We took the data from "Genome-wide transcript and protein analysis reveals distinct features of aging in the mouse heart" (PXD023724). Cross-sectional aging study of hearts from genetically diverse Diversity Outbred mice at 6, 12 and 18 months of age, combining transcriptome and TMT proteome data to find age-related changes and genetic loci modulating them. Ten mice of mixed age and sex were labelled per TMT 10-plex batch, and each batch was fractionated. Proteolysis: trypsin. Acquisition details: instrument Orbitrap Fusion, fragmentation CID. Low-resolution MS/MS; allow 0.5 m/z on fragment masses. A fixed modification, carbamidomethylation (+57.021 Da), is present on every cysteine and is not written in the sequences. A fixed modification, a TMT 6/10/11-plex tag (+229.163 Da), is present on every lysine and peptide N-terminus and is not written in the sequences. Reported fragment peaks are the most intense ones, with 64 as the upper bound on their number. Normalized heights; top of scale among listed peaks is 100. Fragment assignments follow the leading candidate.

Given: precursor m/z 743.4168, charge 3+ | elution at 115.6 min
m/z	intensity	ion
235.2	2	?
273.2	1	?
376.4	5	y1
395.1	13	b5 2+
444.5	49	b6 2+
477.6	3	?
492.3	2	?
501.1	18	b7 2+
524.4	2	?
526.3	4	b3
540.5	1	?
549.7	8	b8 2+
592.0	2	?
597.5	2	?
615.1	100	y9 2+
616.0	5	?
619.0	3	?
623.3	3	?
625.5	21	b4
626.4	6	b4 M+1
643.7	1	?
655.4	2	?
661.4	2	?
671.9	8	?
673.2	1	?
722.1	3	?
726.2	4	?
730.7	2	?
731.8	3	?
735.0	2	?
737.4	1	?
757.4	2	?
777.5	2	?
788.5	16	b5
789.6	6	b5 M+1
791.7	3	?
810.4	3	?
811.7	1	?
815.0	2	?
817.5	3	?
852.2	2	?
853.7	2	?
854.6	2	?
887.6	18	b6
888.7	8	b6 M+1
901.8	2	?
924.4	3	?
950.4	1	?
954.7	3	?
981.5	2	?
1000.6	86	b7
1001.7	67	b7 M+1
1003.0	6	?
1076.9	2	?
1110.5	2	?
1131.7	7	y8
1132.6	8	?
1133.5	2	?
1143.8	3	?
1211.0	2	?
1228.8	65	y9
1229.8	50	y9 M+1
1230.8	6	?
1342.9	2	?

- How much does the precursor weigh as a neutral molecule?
  The m/z less the proton mass (1.00728), all multiplied by 3, is 2227.229 Da.

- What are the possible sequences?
  #1 APQVYVLPPPAEEMTK	99%

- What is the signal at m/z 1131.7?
  Peak m/z 1131.7 -> y8: the last 8 residues (PPAEEMTK), charge 1+.

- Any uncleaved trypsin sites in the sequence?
  Count: 0.